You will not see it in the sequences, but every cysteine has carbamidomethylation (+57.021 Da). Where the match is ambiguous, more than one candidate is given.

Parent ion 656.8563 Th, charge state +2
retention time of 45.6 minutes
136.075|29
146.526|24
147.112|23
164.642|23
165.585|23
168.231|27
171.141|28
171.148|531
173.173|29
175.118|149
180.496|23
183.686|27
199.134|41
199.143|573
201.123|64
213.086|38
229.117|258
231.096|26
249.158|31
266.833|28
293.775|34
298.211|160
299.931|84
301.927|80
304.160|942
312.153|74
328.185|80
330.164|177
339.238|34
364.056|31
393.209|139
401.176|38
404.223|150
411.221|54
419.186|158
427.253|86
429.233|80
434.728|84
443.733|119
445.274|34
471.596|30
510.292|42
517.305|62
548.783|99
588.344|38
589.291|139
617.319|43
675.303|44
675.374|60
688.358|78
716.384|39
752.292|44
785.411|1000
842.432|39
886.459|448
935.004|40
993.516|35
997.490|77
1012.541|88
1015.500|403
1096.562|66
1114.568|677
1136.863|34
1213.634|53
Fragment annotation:
175.118	y1
304.160	y2
419.186	y3
589.291	y5
688.358	y6
785.411	y7
393.209	y7++
886.459	y8
443.733	y8++
1015.500	y9
1114.568	y10
1213.634	y11
199.143	b2
298.211	b3
427.253	b4
401.176	y3-H2O
434.728	y8-H2O++
997.490	y9-H2O
1096.562	y10-H2O
548.783	y10-H2O++
510.292	b5-H2O
171.148	a2
201.123	internal-VE-CO
213.086	internal-ET-H2O
229.117	internal-VE
231.096	internal-ET
312.153	internal-VET-H2O
328.185	internal-VVE
330.164	internal-VET
429.233	internal-VVET
What it could be:
* VVVETPVGLN[+0.9840]ER (secure, 99%)
PTMs: deamidation on N10
Mass error: -4.1 ppm
Share of listed intensity explained: 83%
Bond coverage: 10 of 11
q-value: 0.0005
Precursor neutral mass: 1311.698 Da

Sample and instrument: Digestion of the proteins employed trypsin. Setup: Orbitrap Fusion Lumos, HCD.